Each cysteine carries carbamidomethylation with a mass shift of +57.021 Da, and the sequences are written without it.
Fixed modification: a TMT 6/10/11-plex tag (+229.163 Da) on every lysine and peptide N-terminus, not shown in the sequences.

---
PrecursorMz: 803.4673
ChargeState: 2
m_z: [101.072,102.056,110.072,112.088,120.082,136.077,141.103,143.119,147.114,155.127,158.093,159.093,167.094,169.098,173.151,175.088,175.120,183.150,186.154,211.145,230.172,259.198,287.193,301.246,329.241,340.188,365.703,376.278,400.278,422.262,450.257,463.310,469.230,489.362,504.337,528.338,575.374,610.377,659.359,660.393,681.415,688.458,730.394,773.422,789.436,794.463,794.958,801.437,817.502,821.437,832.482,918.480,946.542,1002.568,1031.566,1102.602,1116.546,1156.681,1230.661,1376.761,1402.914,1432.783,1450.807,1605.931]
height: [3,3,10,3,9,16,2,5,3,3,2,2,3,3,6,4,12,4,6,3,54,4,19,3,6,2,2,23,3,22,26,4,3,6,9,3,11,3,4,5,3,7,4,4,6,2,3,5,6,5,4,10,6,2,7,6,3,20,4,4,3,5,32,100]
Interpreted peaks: 376.278 [y1] | 504.337 [y2] | 575.374 [y3] | 688.458 [y4] | 817.502 [y5] | 946.542 [y6] | 1156.681 [y8] | 287.193 [b1] | 450.257 [b2] | 660.393 [b4] | 789.436 [b5] | 918.480 [b6] | 1031.566 [b7] | 1102.602 [b8] | 1230.661 [b9] | 259.198 [a1] | 422.262 [a2] | 794.463 [prec-H2O^2+] | 794.958 [prec-NH3^2+] | 1605.931 [prec] | 340.188 [internal PIE] | 469.230 [internal PIEQ(+0.98)] | 101.072 [imm. Q] | 102.056 [imm. E] | 136.077 [imm. Y] | 230.172 [cleaved tag]
ID: GYPIEQ(+0.98)LAQK
Probability correct: 99%
Elemental formula: C68[13C]8H122N14[15N]2O21; Calculated mass: 1604.9180 Da; Precursor error: +1.3 ppm; Backbone bonds with an ion: 8 of 9; Protein's organism: Cupriavidus necator; Residues whose order the peaks leave open: P3-I4

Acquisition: The sample material stems from Cupriavidus necator H16. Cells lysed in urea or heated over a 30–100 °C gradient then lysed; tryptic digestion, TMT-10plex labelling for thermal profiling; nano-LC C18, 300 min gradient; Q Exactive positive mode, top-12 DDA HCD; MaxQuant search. Sample conditions: strain: H16; material: cells. Digestion was done with trypsin. Mass spectrometer: Q Exactive. Where isotope peaks gave a fragment's charge, it was converted to its singly charged m/z.